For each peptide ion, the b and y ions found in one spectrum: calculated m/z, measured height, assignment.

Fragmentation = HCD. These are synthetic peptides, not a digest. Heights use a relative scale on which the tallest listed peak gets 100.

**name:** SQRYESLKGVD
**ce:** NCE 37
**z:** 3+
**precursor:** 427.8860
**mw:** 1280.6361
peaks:
1. 134.045 | 100 "y1"
2. 372.199 | 78 "b3"
3. 418.230 | 76 "y4"
4. 268.135 | 38 "b4^2"
5. 664.305 | 37 "b5"
6. 525.272 | 28 "b9^2"
7. 216.098 | 23 "b2"
8. 751.337 | 22 "b6"
9. 864.421 | 22 "b7"
10. 535.262 | 20 "b4"
11. 618.346 | 17 "y6"
12. 186.603 | 14 "b3^2"
13. 233.113 | 13 "y2"
14. 531.314 | 13 "y5"
15. 533.780 | 7 "y9^2"
16. 455.729 | 4 "y8^2"
17. 574.807 | 4 "b10^2"
18. 992.516 | 4 "b8"
19. 290.135 | 3 "y3"
20. 597.809 | 3 "y10^2"
21. 747.388 | 3 "y7"
22. 332.656 | 2 "b5^2"
23. 376.172 | 2 "b6^2"
END

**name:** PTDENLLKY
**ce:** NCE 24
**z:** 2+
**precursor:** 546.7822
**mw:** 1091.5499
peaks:
1. 783.388 | 100 "b7"
2. 310.176 | 73 "y2"
3. 894.457 | 66 "y7"
4. 995.504 | 63 "y8"
5. 670.304 | 52 "b6"
6. 199.108 | 27 "b2"
7. 182.081 | 26 "y1"
8. 911.483 | 19 "b8"
9. 443.177 | 18 "b4"
10. 423.260 | 14 "y3"
11. 557.220 | 14 "b5"
12. 456.245 | 12 "b8^2"
13. 779.430 | 12 "y6"
14. 314.135 | 10 "b3"
15. 650.387 | 8 "y5"
16. 447.732 | 4 "y7^2"
17. 536.344 | 4 "y4"
END

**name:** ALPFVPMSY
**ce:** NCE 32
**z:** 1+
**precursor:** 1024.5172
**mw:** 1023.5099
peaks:
1. 497.206 | 100 "y4"
2. 429.250 | 28 "b4"
3. 282.181 | 26 "b3"
4. 528.318 | 20 "b5"
5. 269.113 | 17 "y2"
6. 596.275 | 12 "y5"
7. 400.154 | 9 "y3"
8. 185.128 | 5 "b2"
9. 840.396 | 5 "y7"
END

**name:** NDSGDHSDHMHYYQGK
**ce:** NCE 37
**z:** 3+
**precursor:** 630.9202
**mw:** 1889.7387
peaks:
1. 204.134 | 100 "y2"
2. 495.256 | 81 "y4"
3. 795.378 | 80 "y6"
4. 658.320 | 78 "y5"
5. 230.077 | 75 "b2"
6. 332.193 | 45 "y3"
7. 398.193 | 43 "y6^2"
8. 147.113 | 38 "y1"
9. 701.802 | 28 "y11^2"
10. 831.342 | 25 "y14^2"
11. 926.419 | 25 "y7"
12. 532.243 | 22 "y8^2"
13. 828.275 | 20 "b8"
14. 1096.375 | 19 "b10"
15. 626.216 | 13 "b6"
16. 965.334 | 13 "b9"
17. 617.221 | 12 "b11^2"
18. 1265.537 | 12 "y10"
19. 463.713 | 11 "y7^2"
20. 483.171 | 11 "b9^2"
21. 633.272 | 11 "y10^2"
22. 780.284 | 11 "b13^2"
23. 787.826 | 10 "y13^2"
24. 759.315 | 9 "y12^2"
25. 888.855 | 9 "y15^2"
26. 317.109 | 7 "b3"
END

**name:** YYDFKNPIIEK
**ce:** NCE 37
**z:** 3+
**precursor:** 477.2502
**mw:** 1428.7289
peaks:
1. 389.239 | 100 "y3"
2. 147.113 | 92 "y1"
3. 599.376 | 91 "y5"
4. 276.155 | 75 "y2"
5. 713.419 | 42 "y6"
6. 442.161 | 37 "b3"
7. 502.324 | 23 "y4"
8. 300.192 | 21 "y5^2"
9. 327.134 | 21 "b2"
10. 421.261 | 19 "y7^2"
11. 841.514 | 14 "y7"
12. 831.367 | 13 "b6"
13. 494.795 | 9 "y8^2"
14. 552.308 | 7 "y9^2"
15. 988.583 | 4 "y8"
16. 589.229 | 2 "b4"
17. 633.840 | 2 "y10^2"
18. 717.324 | 2 "b5"
19. 1103.609 | 1 "y9"
END

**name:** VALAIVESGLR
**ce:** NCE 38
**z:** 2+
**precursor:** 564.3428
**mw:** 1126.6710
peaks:
1. 660.367 | 100 "y6"
2. 171.113 | 88 "b2"
3. 844.489 | 78 "y8"
4. 284.197 | 77 "b3"
5. 773.452 | 74 "y7"
6. 432.257 | 49 "y4"
7. 561.299 | 47 "y5"
8. 355.234 | 30 "b4"
9. 957.573 | 30 "y9"
10. 175.119 | 27 "y1"
11. 1028.610 | 13 "y10"
12. 345.224 | 8 "y3"
13. 468.318 | 3 "b5"
14. 288.203 | 2 "y2"
END

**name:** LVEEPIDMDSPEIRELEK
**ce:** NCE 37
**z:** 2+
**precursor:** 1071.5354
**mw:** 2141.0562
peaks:
1. 1100.595 | 100 "y9"
2. 213.160 | 87 "b2"
3. 1013.563 | 45 "y8"
4. 1346.662 | 40 "y11"
5. 1461.689 | 34 "y12"
6. 1671.826 | 33 "y14"
7. 1215.622 | 28 "y10"
8. 342.202 | 27 "b3"
9. 787.467 | 24 "y6"
10. 471.245 | 16 "b4"
11. 147.113 | 14 "y1"
12. 836.417 | 14 "y14^2"
13. 550.801 | 9 "y9^2"
14. 674.383 | 9 "y5"
END

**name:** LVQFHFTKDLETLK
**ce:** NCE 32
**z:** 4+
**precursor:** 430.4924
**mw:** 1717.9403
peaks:
1. 147.113 | 100 "y1"
2. 213.160 | 72 "b2"
3. 689.872 | 60 "y11^2"
4. 718.398 | 57 "y6"
5. 260.197 | 53 "y2"
6. 616.338 | 51 "y10^2"
7. 361.245 | 46 "y3"
8. 947.541 | 34 "y8"
9. 603.371 | 32 "y5"
10. 490.287 | 31 "y4"
11. 1094.609 | 31 "y9"
12. 547.808 | 30 "y9^2"
13. 411.228 | 19 "y10^3"
14. 753.901 | 18 "y12^2"
15. 846.493 | 18 "y7"
16. 423.750 | 16 "y7^2"
17. 474.274 | 10 "y8^2"
18. 487.258 | 6 "b12^3"
END

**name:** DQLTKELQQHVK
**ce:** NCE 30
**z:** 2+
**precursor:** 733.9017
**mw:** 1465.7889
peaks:
1. 244.093 | 100 "b2"
2. 611.315 | 61 "b10^2"
3. 1110.627 | 58 "y9"
4. 881.484 | 55 "y7"
5. 1009.579 | 46 "y8"
6. 676.388 | 38 "y11^2"
7. 660.849 | 36 "b11^2"
8. 612.359 | 30 "y10^2"
9. 357.177 | 29 "b3"
10. 752.441 | 29 "y6"
11. 383.240 | 23 "y3"
12. 639.357 | 20 "y5"
13. 1223.711 | 20 "y10"
14. 246.181 | 19 "y2"
15. 458.225 | 19 "b4"
16. 555.817 | 19 "y9^2"
17. 715.362 | 19 "b6"
18. 1084.563 | 19 "b9"
19. 511.299 | 15 "y4"
20. 147.113 | 14 "y1"
21. 1221.622 | 11 "b10"
22. 956.505 | 10 "b8"
23. 828.446 | 8 "b7"
24. 505.293 | 7 "y8^2"
25. 586.320 | 2 "b5"
26. 1320.691 | 2 "b11"
END

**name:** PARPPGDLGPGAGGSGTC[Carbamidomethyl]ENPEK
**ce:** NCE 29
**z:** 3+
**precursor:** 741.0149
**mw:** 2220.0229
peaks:
1. 861.458 | 100 "b9"
2. 680.794 | 92 "y14^2"
3. 1135.468 | 85 "y11"
4. 508.270 | 66 "b11^2"
5. 691.352 | 50 "b7"
6. 543.788 | 48 "b12^2"
7. 373.208 | 33 "y3"
8. 804.436 | 32 "b8"
9. 1078.447 | 31 "y10"
10. 934.393 | 28 "y8"
11. 709.304 | 25 "y15^2"
12. 572.299 | 24 "b13^2"
13. 325.198 | 22 "b3"
14. 431.233 | 20 "b9^2"
15. 1263.527 | 20 "y13"
16. 600.810 | 19 "b14^2"
17. 1021.425 | 18 "y9"
18. 487.251 | 14 "y4"
19. 1015.532 | 14 "b11"
20. 1206.505 | 14 "y12"
21. 1086.569 | 12 "b12"
22. 346.180 | 10 "b7^2"
23. 924.918 | 10 "b20^2"
24. 147.113 | 9 "y1"
25. 479.759 | 9 "b10^2"
26. 776.324 | 9 "y6"
27. 1360.580 | 9 "y14"
28. 644.326 | 8 "b15^2"
29. 948.923 | 8 "y20^2"
30. 439.190 | 7 "y7^2"
31. 877.372 | 7 "y7"
END